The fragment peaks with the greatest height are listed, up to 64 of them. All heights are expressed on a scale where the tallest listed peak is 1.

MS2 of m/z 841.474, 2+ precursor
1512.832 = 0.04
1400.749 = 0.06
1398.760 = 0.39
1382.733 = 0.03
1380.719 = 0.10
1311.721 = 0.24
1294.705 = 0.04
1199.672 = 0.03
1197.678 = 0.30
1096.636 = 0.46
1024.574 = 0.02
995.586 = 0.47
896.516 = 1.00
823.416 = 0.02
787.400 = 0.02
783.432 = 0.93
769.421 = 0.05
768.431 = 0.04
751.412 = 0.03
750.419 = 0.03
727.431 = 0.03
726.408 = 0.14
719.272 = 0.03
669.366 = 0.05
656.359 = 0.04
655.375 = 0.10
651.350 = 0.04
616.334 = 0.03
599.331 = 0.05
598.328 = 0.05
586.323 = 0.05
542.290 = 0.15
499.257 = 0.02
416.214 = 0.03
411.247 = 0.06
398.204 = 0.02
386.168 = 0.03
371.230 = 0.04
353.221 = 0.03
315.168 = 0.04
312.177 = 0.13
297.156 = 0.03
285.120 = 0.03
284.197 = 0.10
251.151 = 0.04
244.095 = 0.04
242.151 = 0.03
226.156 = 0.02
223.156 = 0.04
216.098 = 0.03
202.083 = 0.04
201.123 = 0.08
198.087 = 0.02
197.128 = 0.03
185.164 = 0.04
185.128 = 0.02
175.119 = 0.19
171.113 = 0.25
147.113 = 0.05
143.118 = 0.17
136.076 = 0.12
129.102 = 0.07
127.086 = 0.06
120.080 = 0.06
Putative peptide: AVISNTTVIGAIMVHR
Confidence: very strong, 99%
Elemental formula: C73H128N22O21S; Calculated mass: 1680.9345 Da; Matched intensity: 81%; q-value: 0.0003
Fragment assignments:
1512.832 = 0.04 n/a
1400.749 = 0.06 n/a
1398.760 = 0.39 y13
1382.733 = 0.03 n/a
1380.719 = 0.10 n/a
1311.721 = 0.24 y12
1294.705 = 0.04 y12-NH3
1199.672 = 0.03 n/a
1197.678 = 0.30 y11
1096.636 = 0.46 y10
1024.574 = 0.02 n/a
995.586 = 0.47 y9
896.516 = 1.00 y8
823.416 = 0.02 n/a
787.400 = 0.02 n/a
783.432 = 0.93 y7
769.421 = 0.05 n/a
768.431 = 0.04 b8-H2O
751.412 = 0.03 n/a
750.419 = 0.03 n/a
727.431 = 0.03 n/a
726.408 = 0.14 y6
719.272 = 0.03 n/a
669.366 = 0.05 b7-H2O
656.359 = 0.04 y12^2+
655.375 = 0.10 y5
651.350 = 0.04 n/a
616.334 = 0.03 n/a
599.331 = 0.05 n/a
598.328 = 0.05 n/a
586.323 = 0.05 b6
542.290 = 0.15 y4
499.257 = 0.02 n/a
416.214 = 0.03 int(ISNT)
411.247 = 0.06 y3
398.204 = 0.02 n/a
386.168 = 0.03 n/a
371.230 = 0.04 b4
353.221 = 0.03 b4-H2O
315.168 = 0.04 int(ISN)
312.177 = 0.13 y2
297.156 = 0.03 int(ISN-H2O)
285.120 = 0.03 n/a
284.197 = 0.10 b3
251.151 = 0.04 n/a
244.095 = 0.04 n/a
242.151 = 0.03 int(IGA)
226.156 = 0.02 n/a
223.156 = 0.04 n/a
216.098 = 0.03 int(NT)
202.083 = 0.04 int(SN)
201.123 = 0.08 int(IS)
198.087 = 0.02 int(NT-H2O)
197.128 = 0.03 n/a
185.164 = 0.04 n/a
185.128 = 0.02 int(AI)
175.119 = 0.19 y1
171.113 = 0.25 b2
147.113 = 0.05 n/a
143.118 = 0.17 a2
136.076 = 0.12 n/a
129.102 = 0.07 n/a
127.086 = 0.06 n/a
120.080 = 0.06 n/a

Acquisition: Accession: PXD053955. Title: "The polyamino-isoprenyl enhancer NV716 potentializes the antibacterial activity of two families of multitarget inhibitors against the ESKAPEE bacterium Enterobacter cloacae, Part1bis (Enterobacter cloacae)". The sample was taken from Enterobacter cloacae. Experimental condition: strain: ATCC 23355; material: cell lysate; extract: streptavidin enrichment of click-labelled proteins. The peptides come from proteins digested with trypsin. Instrument of acquisition: Q Exactive Plus. Processing: isotope clusters collapsed and converted to charge 1; other peaks left as measured.